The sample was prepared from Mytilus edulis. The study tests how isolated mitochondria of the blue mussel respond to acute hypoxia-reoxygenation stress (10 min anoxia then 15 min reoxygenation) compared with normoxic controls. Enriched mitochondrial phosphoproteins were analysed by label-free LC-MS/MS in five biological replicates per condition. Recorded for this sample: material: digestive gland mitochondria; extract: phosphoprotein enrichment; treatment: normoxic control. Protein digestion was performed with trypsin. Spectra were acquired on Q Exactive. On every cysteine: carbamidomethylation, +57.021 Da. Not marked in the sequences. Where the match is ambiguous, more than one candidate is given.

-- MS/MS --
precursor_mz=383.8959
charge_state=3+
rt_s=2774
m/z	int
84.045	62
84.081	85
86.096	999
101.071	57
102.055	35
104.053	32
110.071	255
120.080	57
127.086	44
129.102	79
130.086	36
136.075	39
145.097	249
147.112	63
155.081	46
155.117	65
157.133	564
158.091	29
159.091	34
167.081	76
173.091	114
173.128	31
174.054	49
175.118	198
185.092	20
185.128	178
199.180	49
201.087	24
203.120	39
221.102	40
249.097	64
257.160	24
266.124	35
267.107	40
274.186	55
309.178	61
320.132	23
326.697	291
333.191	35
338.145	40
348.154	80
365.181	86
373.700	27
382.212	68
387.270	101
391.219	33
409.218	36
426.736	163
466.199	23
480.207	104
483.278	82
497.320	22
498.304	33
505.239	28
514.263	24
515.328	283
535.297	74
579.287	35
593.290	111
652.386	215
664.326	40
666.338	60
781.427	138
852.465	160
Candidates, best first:
- ALIAEHQLVR [99%]
PTMs: none
Elemental formula: C51H88N16O14
Calculated mass: 1148.6666 Da
Explained intensity: 68%
Bond coverage: 8 of 9
Observed mass: 1148.666 Da
Fragment matches: 84.045 -> immonium E-H2O, 86.096 -> immonium L/I, 101.071 -> immonium Q, 102.055 -> immonium E, 110.071 -> immonium H, 157.133 -> a2, 158.091 -> y1-NH3, 173.091 -> int AE-CO, 175.118 -> y1, 185.128 -> b2, 201.087 -> int AE, 249.097 -> int EH-H2O, 257.160 -> y2-NH3, 266.124 -> int HQ, 267.107 -> int EH, 274.186 -> y2, 320.132 -> int AEH-H2O, 326.697 -> y5 2+, 338.145 -> int AEH, 387.270 -> y3, 391.219 -> y6 2+, 426.736 -> y7 2+, 466.199 -> int AEHQ, 483.278 -> y8 2+, 497.320 -> y4-H2O, 498.304 -> y4-NH3, 515.328 -> y4, 652.386 -> y5, 781.427 -> y6, 852.465 -> y7